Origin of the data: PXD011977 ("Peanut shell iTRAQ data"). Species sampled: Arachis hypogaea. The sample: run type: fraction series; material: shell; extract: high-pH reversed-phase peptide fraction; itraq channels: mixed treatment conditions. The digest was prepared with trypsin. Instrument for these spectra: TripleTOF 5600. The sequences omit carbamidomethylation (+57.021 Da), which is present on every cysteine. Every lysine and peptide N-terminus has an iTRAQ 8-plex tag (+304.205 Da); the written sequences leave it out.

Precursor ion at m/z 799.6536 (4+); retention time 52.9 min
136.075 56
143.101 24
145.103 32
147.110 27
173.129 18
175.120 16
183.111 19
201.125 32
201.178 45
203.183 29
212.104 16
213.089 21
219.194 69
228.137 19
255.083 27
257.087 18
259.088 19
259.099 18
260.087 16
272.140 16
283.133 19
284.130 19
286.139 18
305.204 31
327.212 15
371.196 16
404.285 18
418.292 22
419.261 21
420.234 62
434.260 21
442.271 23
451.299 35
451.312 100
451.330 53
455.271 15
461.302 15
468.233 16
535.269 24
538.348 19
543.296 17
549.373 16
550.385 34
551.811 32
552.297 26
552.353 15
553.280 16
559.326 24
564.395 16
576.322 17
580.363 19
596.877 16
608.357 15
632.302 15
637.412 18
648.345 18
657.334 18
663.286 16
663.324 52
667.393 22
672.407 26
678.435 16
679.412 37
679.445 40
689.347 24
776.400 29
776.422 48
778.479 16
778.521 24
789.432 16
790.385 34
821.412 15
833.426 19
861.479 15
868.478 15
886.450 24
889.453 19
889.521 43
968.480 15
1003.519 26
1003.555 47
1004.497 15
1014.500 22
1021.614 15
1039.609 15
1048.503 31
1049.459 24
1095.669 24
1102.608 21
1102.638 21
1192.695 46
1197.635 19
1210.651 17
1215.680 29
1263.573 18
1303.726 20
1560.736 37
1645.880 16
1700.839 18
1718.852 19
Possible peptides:
  N[+0.9840]GPDTSGDVDANLSLMYTNFVEVK, probability 85%
PTMs: deamidation on N1; Monoisotopic mass: 3194.5903 Da; Error: -1.6 ppm; Backbone bonds with an ion: 9 of 23; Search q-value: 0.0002; Measured neutral mass: 3194.585 Da
Assignments: 451.312: y1 | 420.234: b1 | 136.075: imm. Y | 550.385: y2 | 790.385: b5 | 1049.459: b8 | 689.347: b4 | 1303.726: y8 | 1263.573: b10 | 1021.614: y6-H2O | 1039.609: y6